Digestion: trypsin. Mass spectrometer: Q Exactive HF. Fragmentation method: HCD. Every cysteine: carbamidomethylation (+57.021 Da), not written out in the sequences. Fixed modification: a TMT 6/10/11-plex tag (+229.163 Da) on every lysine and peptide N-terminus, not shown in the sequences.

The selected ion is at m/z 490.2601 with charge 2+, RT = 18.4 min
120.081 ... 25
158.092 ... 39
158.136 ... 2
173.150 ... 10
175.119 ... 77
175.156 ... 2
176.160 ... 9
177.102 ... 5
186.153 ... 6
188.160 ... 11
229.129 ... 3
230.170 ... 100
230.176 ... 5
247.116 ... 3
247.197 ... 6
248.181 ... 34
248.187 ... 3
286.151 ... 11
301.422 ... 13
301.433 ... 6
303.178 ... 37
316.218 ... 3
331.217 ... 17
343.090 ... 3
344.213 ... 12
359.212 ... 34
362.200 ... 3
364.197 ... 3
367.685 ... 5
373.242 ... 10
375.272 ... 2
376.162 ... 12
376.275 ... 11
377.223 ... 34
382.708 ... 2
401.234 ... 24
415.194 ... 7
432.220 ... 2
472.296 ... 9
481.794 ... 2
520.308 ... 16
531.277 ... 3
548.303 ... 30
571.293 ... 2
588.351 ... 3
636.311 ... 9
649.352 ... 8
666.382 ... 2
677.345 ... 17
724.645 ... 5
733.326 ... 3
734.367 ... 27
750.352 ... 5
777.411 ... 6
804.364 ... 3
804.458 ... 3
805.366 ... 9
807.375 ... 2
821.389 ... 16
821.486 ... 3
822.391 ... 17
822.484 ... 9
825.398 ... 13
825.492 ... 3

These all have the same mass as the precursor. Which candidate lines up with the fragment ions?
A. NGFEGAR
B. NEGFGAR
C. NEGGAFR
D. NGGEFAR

A, NGFEGAR.

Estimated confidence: 99%
Peak identities: 230.17 = cleaved tag, 175.12 = y1, 158.09 = y1-NH3, 303.18 = y3, 548.30 = b3, 734.37 = b5, 120.08 = imm. F, 401.23 = b2, 677.35 = b4, 520.31 = a3, 344.21 = b1, 286.15 = y3-NH3, 373.24 = a2, 636.31 = y6, 649.35 = a4, 415.19 = y4-NH3, 316.22 = a1, 229.13 = y2-NH3, 531.28 = b3-NH3, 432.22 = y4